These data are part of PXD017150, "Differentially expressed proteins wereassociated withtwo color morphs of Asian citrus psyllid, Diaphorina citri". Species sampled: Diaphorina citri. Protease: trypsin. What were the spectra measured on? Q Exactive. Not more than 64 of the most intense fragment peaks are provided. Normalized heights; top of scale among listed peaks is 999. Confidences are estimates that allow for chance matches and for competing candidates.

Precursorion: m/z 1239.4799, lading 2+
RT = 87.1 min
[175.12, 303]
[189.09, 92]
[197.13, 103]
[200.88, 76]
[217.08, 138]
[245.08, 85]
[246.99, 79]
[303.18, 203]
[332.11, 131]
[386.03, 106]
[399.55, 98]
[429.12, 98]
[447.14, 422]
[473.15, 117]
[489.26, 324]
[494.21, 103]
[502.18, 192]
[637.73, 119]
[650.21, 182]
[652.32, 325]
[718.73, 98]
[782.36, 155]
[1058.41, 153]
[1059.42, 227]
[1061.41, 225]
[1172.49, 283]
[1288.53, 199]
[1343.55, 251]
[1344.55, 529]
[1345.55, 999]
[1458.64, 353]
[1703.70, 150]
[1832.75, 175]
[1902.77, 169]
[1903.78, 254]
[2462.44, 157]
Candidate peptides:
  DTDDMAEDEIGDLC(mmts)QEYWQR 90%
Chemical formula: C101H148N26O41S3
Mass error: -0.2 ppm
Cleavages seen: 9 of 19
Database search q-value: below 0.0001
Protein match: Skin secretory protein xP2-like isoform X1 (LOC103514141, A0A1S3D9I6)
Location: 100-119
Organism: Diaphorina citri
Order taken from the database: D1-T2, M5-I10, G11-L13, C14-E16
Fragment ions:
[175.12, 303] y1
[189.09, 92] a2
[197.13, 103] unassigned
[200.88, 76] unassigned
[217.08, 138] b2
[245.08, 85] unassigned
[246.99, 79] unassigned
[303.18, 203] y2
[332.11, 131] b3
[386.03, 106] unassigned
[399.55, 98] unassigned
[429.12, 98] b4-H2O
[447.14, 422] b4
[473.15, 117] unassigned
[489.26, 324] y3
[494.21, 103] unassigned
[502.18, 192] unassigned
[637.73, 119] unassigned
[650.21, 182] unassigned
[652.32, 325] y4
[718.73, 98] unassigned
[782.36, 155] unassigned
[1058.41, 153] y7
[1059.42, 227] unassigned
[1061.41, 225] unassigned
[1172.49, 283] unassigned
[1288.53, 199] unassigned
[1343.55, 251] y10
[1344.55, 529] unassigned
[1345.55, 999] unassigned
[1458.64, 353] unassigned
[1703.70, 150] unassigned
[1832.75, 175] unassigned
[1902.77, 169] unassigned
[1903.78, 254] unassigned
[2462.44, 157] unassigned